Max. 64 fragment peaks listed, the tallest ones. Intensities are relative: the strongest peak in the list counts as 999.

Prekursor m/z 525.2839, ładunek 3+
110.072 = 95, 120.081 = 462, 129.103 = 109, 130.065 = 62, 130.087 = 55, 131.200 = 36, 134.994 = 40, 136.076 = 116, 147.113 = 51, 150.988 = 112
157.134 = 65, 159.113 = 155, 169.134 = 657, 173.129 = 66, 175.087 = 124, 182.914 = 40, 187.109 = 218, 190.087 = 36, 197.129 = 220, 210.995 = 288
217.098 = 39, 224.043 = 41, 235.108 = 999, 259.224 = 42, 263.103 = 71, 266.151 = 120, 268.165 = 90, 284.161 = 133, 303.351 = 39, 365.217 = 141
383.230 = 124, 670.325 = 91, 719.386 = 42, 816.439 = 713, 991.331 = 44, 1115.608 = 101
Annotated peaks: 147.113 = y1 +K; 719.386 = y6; 816.439 = y7 +P; 1115.608 = y10 +SVL; 263.103 = b2 +DF; 129.103 = y1-H2O; 130.087 = y1-NH3; 235.108 = a2; 159.113 = int VS-CO; 169.134 = int PV-CO; 187.109 = int VS; 197.129 = int PV; 266.151 = int PVS-H2O; 268.165 = int LPG; 284.161 = int PVS; 383.230 = int PVSV; 120.081 = Imm-F
Likeliest peptide: DFPVSVLPGFRPDK 90%
Modifications: none
Chemical formula: C74H112N18O20
Calculated monoisotopic mass: 1572.8300 Da
Precursor error: -0.1 ppm
Matched intensity: 74%
Source protein: Uronate isomerase (uxaC, O34808)
Location: 174-187
Organism: Bacillus subtilis
Order not shown by the fragments: D1-F2, P3-V4, S5-L7, G9-D13

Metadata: Species sampled: Bacillus subtilis subsp. subtilis str. 168. Conditions of this sample: strain: 168. For digestion, trypsin was used. Mass spectrometer used: Q Exactive.